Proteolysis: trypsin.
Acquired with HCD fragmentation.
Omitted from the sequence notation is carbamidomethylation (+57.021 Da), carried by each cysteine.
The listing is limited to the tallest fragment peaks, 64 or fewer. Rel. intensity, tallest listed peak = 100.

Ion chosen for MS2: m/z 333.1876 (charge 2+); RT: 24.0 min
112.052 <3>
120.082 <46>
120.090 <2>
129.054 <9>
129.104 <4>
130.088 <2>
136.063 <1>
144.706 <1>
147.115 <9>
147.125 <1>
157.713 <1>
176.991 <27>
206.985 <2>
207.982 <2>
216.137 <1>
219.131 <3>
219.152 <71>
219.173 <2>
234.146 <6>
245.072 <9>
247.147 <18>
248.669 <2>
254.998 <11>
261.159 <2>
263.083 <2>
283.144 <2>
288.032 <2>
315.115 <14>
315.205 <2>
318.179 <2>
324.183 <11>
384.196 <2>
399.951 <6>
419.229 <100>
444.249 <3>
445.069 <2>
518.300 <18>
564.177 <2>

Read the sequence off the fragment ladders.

With a charge of 2+, the precursor at m/z 333.1876 amounts to 664.361 Da as a neutral molecule.

With water plus a proton (19.018) as the starting point, the y ladder from the C-terminus reads:
y1 147.115: +128.097 = K
y2 261.159: +114.044 = N
y3 318.179: +57.020 = G
y4 419.229: +101.050 = T
y5 518.300: +99.071 = V
From the final y ion to the whole peptide (MH+): 147.07 = F

The assignment is FVTGNK, and calculation gives its mass as 664.354 Da.

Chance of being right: 98%
Fragment matches: immonium F at 120.082, y1-H2O at 129.104, y1-NH3 at 130.088, y1 at 147.115, a2 at 219.152, b2 at 247.147, y2 at 261.159, y3 at 318.179, precursor-H2O++ at 324.183, y4 at 419.229, y5 at 518.300